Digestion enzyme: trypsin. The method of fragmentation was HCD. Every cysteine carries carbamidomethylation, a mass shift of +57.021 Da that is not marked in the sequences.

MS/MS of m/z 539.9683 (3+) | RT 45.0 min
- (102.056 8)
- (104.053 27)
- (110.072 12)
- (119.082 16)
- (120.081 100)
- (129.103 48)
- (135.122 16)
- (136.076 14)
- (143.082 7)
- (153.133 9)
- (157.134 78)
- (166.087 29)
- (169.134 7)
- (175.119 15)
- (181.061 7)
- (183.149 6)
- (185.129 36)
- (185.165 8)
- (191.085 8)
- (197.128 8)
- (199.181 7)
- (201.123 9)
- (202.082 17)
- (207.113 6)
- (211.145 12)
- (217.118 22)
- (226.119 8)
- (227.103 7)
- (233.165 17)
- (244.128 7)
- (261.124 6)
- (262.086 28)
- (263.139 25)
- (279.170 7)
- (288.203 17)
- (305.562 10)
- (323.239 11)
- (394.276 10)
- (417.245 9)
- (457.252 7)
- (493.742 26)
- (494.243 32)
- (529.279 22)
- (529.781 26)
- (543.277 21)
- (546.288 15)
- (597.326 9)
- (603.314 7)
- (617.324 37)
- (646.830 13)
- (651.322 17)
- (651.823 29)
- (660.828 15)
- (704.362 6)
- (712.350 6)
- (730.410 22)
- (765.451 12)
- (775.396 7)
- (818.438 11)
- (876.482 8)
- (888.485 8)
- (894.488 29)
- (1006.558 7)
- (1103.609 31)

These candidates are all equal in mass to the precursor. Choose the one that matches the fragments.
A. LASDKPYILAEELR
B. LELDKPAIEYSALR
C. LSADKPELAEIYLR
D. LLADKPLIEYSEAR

Option A.

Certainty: near certain
Peak identities:
102.06: Imm-E
136.08: Imm-Y
157.13: a2
175.12: y1
185.13: b2
288.20: y2
417.25: y3
546.29: y4
617.32: y5
730.41: y6
775.40: b7
888.49: b8
1006.56: y8
1103.61: y9